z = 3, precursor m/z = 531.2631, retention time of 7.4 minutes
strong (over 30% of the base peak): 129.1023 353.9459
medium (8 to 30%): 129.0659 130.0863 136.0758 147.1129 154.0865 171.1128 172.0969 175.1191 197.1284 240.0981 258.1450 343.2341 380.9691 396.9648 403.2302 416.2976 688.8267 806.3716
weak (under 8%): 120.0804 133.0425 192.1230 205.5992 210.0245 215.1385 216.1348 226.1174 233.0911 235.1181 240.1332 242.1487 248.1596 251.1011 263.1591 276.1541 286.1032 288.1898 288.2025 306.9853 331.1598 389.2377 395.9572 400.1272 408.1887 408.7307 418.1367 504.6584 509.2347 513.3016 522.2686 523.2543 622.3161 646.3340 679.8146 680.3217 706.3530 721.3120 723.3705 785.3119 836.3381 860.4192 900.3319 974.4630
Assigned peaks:
- 147.1129: y1 +K
- 248.1596: y2 +T
- 408.1887: y3 +C[Carbamidomethyl]
- 509.2347: y4 +T
- 622.3161: y5 +L
- 723.3705: y6 +T
- 860.4192: y7 +H
- 974.4630: y8 +N
- 688.8267: y12++
- 216.1348: b2 +SK
- 331.1598: b3 +D
- 129.1023: y1-H2O
- 130.0863: y1-NH3
- 706.3530: y6-NH3
- 679.8146: y12-H2O++
- 680.3217: y12-NH3++
- 133.0425: immonium C(cam)
Best match: SKDSTVNHTLTC[Carbamidomethyl]TK
Certainty: 0.99
Mods: carbamidomethylation on C12
Formula: C64H110N20O25S
Monoisotopic mass: 1590.7672 Da
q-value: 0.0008
Protein: Isoform 2 of Galectin-8 (LGALS8, O00214-2)
Position in protein: 203-216

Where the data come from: Sample organism: Homo sapiens. Recorded for this sample: material: oocyte (single cell); time: metaphase II; treatment: in vivo maturation. Protease: trypsin. MS instrument: Q Exactive HF | fragmentation: HCD.